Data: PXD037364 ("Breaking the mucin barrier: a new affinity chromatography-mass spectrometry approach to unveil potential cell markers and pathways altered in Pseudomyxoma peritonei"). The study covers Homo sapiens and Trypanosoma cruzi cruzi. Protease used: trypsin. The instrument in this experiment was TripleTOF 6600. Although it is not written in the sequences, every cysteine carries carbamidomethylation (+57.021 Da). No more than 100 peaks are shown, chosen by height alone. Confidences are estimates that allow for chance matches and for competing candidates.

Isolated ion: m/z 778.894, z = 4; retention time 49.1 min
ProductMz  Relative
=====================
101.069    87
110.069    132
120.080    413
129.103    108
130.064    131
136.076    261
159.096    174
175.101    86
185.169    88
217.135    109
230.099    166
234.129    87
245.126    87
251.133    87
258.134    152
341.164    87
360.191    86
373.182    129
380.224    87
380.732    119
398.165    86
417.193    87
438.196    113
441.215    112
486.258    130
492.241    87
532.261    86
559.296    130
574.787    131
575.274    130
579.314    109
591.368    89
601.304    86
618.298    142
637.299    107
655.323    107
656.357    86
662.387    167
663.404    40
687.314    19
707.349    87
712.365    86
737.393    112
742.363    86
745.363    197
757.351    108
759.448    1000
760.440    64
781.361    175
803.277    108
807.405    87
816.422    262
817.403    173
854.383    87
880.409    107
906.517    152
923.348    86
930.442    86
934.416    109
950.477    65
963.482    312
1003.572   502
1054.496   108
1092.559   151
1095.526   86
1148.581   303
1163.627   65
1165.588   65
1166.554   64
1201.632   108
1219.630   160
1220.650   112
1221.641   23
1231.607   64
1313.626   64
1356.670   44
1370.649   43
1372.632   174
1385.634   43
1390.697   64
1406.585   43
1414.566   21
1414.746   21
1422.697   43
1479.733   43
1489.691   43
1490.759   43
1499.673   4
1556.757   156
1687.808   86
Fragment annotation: 591.368 = y5, 662.387 = y6 +A, 759.448 = y7 +P, 380.224 = y7++, 906.517 = y8 +F, 1003.572 = y9 +P, 1219.630 = y11 +DT, 559.296 = b5, 816.422 = b7 +WA, 963.482 = b8 +F, 1201.632 = y11-H2O, 1479.733 = y27-NH3++, 1489.691 = b13-H2O, 745.363 = b13-H2O++, 1095.526 = b20-NH3++, 417.193 = internal ETSV, 101.069 = immonium Q, 110.069 = immonium H, 120.080 = immonium F
Assignment: HPPVQWAFQETSVESAVDTPFPAGIFVR (prob. 0.90)
Chemical formula: C145H210N36O41; Intensity explained: 37%; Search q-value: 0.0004; Species: Homo sapiens; Neutral mass: 3111.547 Da; Stretches of unproven order: H1-Q5, W6-A7, Q9-V17, D18-T19, G24-R28